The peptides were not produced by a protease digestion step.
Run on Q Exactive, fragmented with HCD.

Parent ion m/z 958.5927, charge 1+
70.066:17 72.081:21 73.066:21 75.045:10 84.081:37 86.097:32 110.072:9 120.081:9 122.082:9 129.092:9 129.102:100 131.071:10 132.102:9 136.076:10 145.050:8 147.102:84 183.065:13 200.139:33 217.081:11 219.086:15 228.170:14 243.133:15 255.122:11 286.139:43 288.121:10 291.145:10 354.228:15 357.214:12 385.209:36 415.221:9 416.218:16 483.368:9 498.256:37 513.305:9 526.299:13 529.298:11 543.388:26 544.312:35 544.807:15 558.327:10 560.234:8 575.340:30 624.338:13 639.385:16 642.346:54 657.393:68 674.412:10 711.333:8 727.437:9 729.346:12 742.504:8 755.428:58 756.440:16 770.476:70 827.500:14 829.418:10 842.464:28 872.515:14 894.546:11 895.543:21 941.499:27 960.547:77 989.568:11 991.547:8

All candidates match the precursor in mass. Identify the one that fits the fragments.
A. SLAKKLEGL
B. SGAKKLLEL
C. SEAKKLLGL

C
The number of matched b and y ions is 3 for A, 2 for B and 10 for C.

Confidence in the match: 99%
Peak labels:
- 770.476: b7
- 657.393: b6
- 84.081: imm. K-NH3
- 544.312: b5
- 86.097: imm. L/I
- 543.388: y5
- 416.218: b4
- 639.385: b6-H2O
- 827.500: b8
- 526.299: b5-H2O
- 217.081: b2
- 288.121: b3
- 483.368: int(KKLL)
- 132.102: y1
- 742.504: y7
Apparently also in the isolation window: GEVVKELSV (1+), giving b3 286.139, b4 385.209, b5 513.305, y5 575.340, b6 642.346, y6 674.412, b7 755.428, b8 842.464